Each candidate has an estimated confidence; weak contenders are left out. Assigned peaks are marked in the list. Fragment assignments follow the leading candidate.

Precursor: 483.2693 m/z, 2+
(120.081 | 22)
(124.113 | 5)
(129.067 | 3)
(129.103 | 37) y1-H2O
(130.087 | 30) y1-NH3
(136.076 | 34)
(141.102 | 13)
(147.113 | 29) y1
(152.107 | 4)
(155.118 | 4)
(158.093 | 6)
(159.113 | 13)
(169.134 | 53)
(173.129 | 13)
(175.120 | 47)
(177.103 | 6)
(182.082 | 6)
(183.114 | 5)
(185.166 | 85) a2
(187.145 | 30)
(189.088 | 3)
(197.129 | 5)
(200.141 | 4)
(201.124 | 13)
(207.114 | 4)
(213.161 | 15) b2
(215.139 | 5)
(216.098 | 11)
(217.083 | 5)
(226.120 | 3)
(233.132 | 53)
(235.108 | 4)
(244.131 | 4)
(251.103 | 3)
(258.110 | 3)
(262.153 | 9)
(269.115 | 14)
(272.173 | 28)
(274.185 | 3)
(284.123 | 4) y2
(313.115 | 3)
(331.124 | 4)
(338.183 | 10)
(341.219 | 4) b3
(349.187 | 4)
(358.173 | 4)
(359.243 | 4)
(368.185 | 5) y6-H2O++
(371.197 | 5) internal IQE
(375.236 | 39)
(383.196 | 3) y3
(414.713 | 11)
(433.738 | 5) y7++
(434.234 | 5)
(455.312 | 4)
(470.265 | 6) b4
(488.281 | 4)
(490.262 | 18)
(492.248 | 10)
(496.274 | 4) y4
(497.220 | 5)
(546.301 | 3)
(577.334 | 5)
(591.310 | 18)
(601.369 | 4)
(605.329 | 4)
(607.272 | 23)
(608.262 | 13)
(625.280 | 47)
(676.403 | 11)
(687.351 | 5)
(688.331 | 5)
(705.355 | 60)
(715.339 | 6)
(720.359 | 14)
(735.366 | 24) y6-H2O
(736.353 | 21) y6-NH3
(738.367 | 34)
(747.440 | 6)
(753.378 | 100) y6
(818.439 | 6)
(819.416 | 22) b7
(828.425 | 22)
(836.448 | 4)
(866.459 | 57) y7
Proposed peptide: VIQEIVDK, carrying a sodium ion in place of a proton (+21.982 Da) at an undetermined site (0.90)
Measured neutral mass: 964.524 Da

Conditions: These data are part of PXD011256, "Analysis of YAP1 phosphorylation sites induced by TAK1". The material is from Homo sapiens. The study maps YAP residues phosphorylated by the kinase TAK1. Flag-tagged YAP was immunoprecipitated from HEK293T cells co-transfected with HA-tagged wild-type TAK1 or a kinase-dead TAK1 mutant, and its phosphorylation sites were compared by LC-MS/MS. Experimental condition: strain: HEK293T; material: cells; genotype: Flag-YAP with HA-TAK1 overexpression; extract: anti-Flag immunoprecipitate (YAP). The proteins had been digested by trypsin. MS/MS on LTQ Orbitrap Elite, fragmentation by HCD.